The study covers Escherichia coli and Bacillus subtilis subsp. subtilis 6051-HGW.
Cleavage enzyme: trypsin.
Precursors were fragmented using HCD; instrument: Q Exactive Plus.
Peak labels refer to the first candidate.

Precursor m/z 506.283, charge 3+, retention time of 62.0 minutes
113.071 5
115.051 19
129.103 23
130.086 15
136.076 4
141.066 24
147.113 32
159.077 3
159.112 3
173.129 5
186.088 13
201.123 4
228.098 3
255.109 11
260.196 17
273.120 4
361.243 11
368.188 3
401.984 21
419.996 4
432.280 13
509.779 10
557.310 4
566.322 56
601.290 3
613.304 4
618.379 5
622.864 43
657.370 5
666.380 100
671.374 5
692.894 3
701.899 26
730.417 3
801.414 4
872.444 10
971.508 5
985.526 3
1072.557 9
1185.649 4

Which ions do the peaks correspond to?
147.11 y1, 260.20 y2, 361.24 y3, 432.28 y4, 618.38 y6, 509.78 y9^2, 566.32 y10^2, 622.86 y11^2, 666.38 y12^2, 701.90 y13^2, 730.42 y14^2, 115.05 b2, 186.09 b3, 273.12 b4, 129.10 y1-H2O, 130.09 y1-NH3, 557.31 y10-H2O^2, 657.37 y12-H2O^2, 692.89 y13-H2O^2, 255.11 b4-H2O, 368.19 b5-H2O, 141.07 AS-H2O internal, 159.08 AS internal, 173.13 SL-CO internal, 201.12 SL internal

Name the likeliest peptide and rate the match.
GGASLLRDESVATLK, almost certain, 99%

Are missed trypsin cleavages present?
It contains 1, located after R7.

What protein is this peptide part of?
Hydroxymethylpyrimidine/phosphomethylpyrimidine kinase (thiD, O31620, Bacillus subtilis), residues 112 to 126.

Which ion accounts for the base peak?
You are looking at y12^2 at m/z 666.380, which corresponds to the last 12 residues (SLLRDESVATLK), charge 2+.